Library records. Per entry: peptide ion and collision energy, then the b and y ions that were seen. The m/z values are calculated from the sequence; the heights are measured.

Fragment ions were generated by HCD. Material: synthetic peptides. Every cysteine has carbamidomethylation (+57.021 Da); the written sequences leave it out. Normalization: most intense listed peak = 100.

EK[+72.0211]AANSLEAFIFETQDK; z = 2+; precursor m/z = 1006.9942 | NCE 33
147.1128;29 = y1+,
262.1397;14 = y2+,
330.1660;64 = b2+,
390.1983;18 = y3+,
401.2031;51 = b3+,
472.2402;13 = b4+,
491.2460;66 = y4+,
620.2886;44 = y5+,
673.3151;13 = b6+,
767.3570;100 = y6+,
880.4411;55 = y7+,
1027.5095;33 = y8+,
1098.5466;50 = y9+,
1227.5892;58 = y10+,
1340.6732;29 = y11+,
1427.7053;26 = y12+,
1541.7482;19 = y13+,
1612.7853;14 = y14+,
1683.8224;18 = y15+

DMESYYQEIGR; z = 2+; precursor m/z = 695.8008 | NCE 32
175.1190;76 = y1+,
232.1404;41 = y2+,
247.0747;90 = b2+,
376.1173;23 = b3+,
383.1981;9 = y6++,
463.1493;5 = b4+,
474.2671;44 = y4+,
508.2458;9 = y8++,
602.3256;49 = y5+,
626.2126;1 = b5+,
638.2874;3 = y10++,
765.3890;100 = y6+,
928.4523;46 = y7+,
1015.4843;95 = y8+,
1144.5270;36 = y9+

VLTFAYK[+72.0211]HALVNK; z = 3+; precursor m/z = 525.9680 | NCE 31
147.1128;75 = y1+,
213.1598;100 = b2+,
261.1557;80 = y2+,
314.2074;21 = b3+,
341.2057;15 = y6++,
360.2242;50 = y3+,
441.2638;8 = y7++,
448.2498;2 = b7++,
473.3082;27 = y4+,
522.7955;27 = y8++,
544.3453;44 = y5+,
558.3140;61 = y9++,
631.8482;19 = y10++,
658.3741;2 = b11++,
681.4042;66 = y6+,
682.3721;94 = y11++,
695.3763;2 = b6+,
738.9141;2 = y12++,
881.5203;26 = y7+,
1044.5836;37 = y8+,
1103.5884;6 = b9+,
1115.6207;42 = y9+,
1262.6892;1 = y10+

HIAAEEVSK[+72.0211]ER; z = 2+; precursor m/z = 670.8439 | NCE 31
175.1190;100 = y1+,
251.1503;59 = b2+,
322.1874;10 = b3+,
393.2245;6 = b4+,
474.7353;1 = y7++,
519.2667;1 = b9++,
522.2671;2 = b5+,
591.3097;5 = y4+,
602.3144;2 = y10++,
651.3097;4 = b6+,
690.3781;2 = y5+,
750.3781;3 = b7+,
819.4207;13 = y6+,
837.4101;2 = b8+,
948.4633;7 = y7+,
1019.5004;13 = y8+,
1090.5375;68 = y9+,
1203.6216;12 = y10+

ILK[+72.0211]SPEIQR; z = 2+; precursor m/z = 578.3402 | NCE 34
175.1190;19 = y1+,
227.1754;11 = b2+,
303.1775;5 = y2+,
321.6821;7 = y5++,
416.2616;10 = y3+,
427.2915;14 = b3+,
465.2562;2 = y7++,
521.7982;4 = y8++,
545.3042;2 = y4+,
642.3569;73 = y5+,
729.3890;100 = y6+,
929.5051;100 = y7+,
1042.5891;10 = y8+

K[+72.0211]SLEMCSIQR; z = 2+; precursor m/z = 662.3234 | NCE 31
175.1190;56 = y1+,
288.1554;100 = b2+,
303.1775;35 = y2+,
331.1649;5 = b5++,
401.2395;59 = b3+,
416.2616;9 = y3+,
503.2936;39 = y4+,
530.2820;30 = b4+,
794.3647;1 = y6+,
821.3532;1 = b6+,
908.3852;1 = b7+,
1036.4915;1 = y8+

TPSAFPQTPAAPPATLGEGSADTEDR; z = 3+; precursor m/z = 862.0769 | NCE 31
175.1190;49 = y1+,
199.1077;5 = b2+,
357.1768;13 = b4+,
419.1885;3 = y3+,
504.2453;18 = b5+,
518.7125;1 = y10++,
520.2361;22 = y4+,
601.2980;2 = b6+,
635.2631;14 = y5+,
706.3002;16 = y6+,
709.8234;8 = y14++,
758.3497;100 = y15++,
793.3323;15 = y7+,
793.8683;2 = y16++,
829.3868;1 = y17++,
830.4043;20 = b8+,
850.3537;40 = y8+,
877.9132;1 = y18++,
979.3963;11 = y9+,
992.4664;12 = y20++,
998.4942;7 = b10+,
1036.4177;95 = y10+,
1069.5312;60 = b11+,
1150.0455;1 = y23++,
1166.5841;2 = b12+,
1193.5615;1 = y24++,
1250.5496;12 = y12+,
1321.5867;4 = y13+,
1334.6740;4 = b14+,
1418.6394;11 = y14+,
1435.7216;1 = b15+,
1515.6921;10 = y15+,
1548.8057;1 = b16+

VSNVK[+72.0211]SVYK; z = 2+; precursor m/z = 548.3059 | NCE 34
147.1128;19 = y1+,
187.1077;33 = b2+,
301.1506;26 = b3+,
310.1761;35 = y2+,
348.7000;1 = y5++,
398.2342;3 = y6++,
400.2191;5 = b4+,
409.2445;14 = y3+,
455.2556;2 = y7++,
496.2766;50 = y4+,
600.3351;2 = b5+,
687.3672;3 = b6+,
696.3926;100 = y5+,
795.4611;40 = y6+,
909.5040;70 = y7+,
996.5360;96 = y8+

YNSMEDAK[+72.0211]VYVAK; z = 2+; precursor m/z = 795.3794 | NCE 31
147.1128;76 = y1+,
218.1499;65 = y2+,
278.1135;100 = b2+,
317.2183;26 = y3+,
365.1456;53 = b3+,
480.2816;67 = y4+,
579.3501;47 = y5+,
779.4662;20 = y6+,
850.5033;17 = y7+,
965.5302;35 = y8+,
1011.4088;10 = b8+,
1094.5729;27 = y9+,
1110.4772;1 = b9+,
1225.6133;9 = y10+,
1312.6454;48 = y11+,
1426.6882;2 = y12+

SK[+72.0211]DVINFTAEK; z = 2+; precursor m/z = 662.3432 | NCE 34
147.1128;100 = y1+,
276.1554;3 = y2+,
288.1554;13 = b2+,
403.1823;14 = b3+,
448.2402;4 = y4+,
595.3086;4 = y5+,
822.4356;7 = y7+,
977.4938;5 = b8+,
1036.5310;13 = y9+